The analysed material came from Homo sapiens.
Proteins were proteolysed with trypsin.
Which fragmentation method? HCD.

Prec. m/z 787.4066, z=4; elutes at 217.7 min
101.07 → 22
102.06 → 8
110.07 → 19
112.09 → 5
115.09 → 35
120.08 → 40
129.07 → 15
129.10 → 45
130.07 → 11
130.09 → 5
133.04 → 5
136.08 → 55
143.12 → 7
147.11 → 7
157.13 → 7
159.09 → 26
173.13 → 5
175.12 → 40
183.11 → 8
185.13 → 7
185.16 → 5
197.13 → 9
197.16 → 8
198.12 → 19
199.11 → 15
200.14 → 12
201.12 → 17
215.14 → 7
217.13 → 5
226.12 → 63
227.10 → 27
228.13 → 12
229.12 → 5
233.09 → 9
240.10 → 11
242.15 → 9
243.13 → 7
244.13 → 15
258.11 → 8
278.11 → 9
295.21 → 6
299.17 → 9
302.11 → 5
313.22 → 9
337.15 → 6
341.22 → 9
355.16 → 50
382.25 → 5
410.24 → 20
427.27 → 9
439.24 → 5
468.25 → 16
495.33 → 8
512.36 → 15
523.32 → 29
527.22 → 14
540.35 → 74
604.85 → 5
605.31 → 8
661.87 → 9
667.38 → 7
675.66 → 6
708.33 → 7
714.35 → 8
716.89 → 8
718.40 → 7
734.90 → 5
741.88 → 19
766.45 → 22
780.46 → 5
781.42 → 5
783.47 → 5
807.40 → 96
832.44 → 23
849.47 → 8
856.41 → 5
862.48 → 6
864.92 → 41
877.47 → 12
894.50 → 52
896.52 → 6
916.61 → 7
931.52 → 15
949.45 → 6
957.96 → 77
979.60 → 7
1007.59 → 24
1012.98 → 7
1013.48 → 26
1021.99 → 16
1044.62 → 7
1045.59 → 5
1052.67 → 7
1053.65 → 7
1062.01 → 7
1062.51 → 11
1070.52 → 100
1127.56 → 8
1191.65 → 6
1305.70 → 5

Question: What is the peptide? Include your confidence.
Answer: KALNIPEQLPQWDMC(cam)NFLVNLQYRR, 99%

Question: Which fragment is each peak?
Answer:
101.07 imm(Q)
102.06 imm(E)
112.09 imm(R-NH3)
120.08 imm(F)
133.04 imm(C(cam))
136.08 imm(Y)
157.13 int. AL-CO
159.09 imm(W)
175.12 y1
183.11 b2-NH3
185.13 int. AL
198.12 int. PQ-CO
199.11 int. PE-CO
200.14 b2
226.12 int. PQ
227.10 int. PE
228.13 int. LN
240.10 int. EQ-H2O
242.15 int. QL
258.11 int. EQ
295.21 b3-H2O
299.17 int. ALN
302.11 int. WD
313.22 b3
337.15 int. PEQ-H2O
341.22 int. LNI
355.16 int. PEQ
410.24 b4-NH3
427.27 b4
439.24 b8-NH3^2+
468.25 int. IPEQ
512.36 a5
523.32 b5-NH3
527.22 int. PQWD
540.35 b5
604.85 y9^2+
605.31 y4-NH3
661.87 y10^2+
718.40 y5-NH3
741.88 y11^2+
766.45 b7
807.40 y12^2+
832.44 y6-NH3
849.47 y6
856.41 y13-NH3^2+
864.92 y13^2+
877.47 b8-NH3
894.50 b8
931.52 y7-NH3
949.45 y14-NH3^2+
957.96 y14^2+
979.60 a9
1007.59 b9
1012.98 y15-H2O^2+
1013.48 y15-NH3^2+
1021.99 y15^2+
1062.01 y16-NH3^2+
1062.51 y16-NH3^2+ M+1
1070.52 y16^2+
1305.70 y10-NH3